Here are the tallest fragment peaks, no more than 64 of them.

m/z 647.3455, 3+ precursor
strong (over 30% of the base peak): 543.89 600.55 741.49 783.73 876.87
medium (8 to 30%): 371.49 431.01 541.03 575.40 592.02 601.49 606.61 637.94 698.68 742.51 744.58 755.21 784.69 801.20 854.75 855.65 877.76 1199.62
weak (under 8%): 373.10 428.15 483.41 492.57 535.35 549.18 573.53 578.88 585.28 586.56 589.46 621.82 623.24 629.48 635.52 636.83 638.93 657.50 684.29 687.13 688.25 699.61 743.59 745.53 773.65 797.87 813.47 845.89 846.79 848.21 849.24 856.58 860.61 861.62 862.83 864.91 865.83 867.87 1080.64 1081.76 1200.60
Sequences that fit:
  LHFHNPNPEIPALLDGR (confidence 0.99)
Theoretical neutral mass: 1939.0064 Da; Matched intensity: 45%; Source protein: Fatty acid synthase (Fasn, P19096); Protein positions: 357-373; Order not fixed by the main ion series: L1-H4, N5-N7, P11-A12, L13-R17
Peaks accounted for:
y5	573.53
y7	741.49
y7^2	371.49
y8	854.75
y9^2	492.57
y10	1080.64
y10^2	541.03
b4	535.35
b7	860.61
b7^2	431.01
b9^2	543.89
b10	1199.62
b10^2	600.55
y7 iso1	742.51
b7 iso1	861.62
y10 iso1	1081.76
b10 iso1	1200.60

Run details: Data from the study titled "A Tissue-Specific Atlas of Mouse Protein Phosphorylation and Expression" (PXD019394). Species of origin: Mus musculus. Experimental condition: run type: fraction series; material: brain; extract: whole proteome, in-gel tryptic digest; fraction: 2. The peptides come from proteins digested with trypsin. MS instrument: LTQ Orbitrap | fragmentation: CID. Fragment masses are of low resolution, good to about 0.5 m/z.